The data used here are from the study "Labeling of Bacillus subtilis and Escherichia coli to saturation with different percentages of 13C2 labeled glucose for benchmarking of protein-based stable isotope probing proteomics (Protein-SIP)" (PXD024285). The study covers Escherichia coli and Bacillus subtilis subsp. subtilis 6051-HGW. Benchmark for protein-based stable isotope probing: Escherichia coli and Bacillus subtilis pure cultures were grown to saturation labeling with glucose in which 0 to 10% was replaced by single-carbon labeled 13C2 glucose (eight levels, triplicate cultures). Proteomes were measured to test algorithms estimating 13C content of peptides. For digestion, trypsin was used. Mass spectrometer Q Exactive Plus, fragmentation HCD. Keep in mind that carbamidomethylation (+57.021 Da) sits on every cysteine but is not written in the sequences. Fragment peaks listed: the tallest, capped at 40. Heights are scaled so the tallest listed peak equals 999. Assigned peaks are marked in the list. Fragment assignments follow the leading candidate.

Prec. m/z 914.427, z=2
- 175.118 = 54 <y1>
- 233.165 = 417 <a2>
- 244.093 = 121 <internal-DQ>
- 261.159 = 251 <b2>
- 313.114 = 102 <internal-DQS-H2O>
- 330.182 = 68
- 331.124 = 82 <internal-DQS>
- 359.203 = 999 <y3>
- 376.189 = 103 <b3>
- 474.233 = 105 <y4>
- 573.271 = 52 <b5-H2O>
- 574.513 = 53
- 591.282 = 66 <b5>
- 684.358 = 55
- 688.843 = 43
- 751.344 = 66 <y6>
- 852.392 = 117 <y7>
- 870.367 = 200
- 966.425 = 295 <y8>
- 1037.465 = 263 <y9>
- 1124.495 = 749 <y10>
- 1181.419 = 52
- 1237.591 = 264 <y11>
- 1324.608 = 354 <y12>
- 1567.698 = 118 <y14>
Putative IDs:
1. FIDQSISANTNYDPSR | 99%
Modified residues: none; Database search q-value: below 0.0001; Protein: Ribonucleoside-diphosphate reductase 1 subunit alpha (nrdA, P00452); Position in protein: 688-703; Order taken from the database: F1-I2, N11-Y12, P14-S15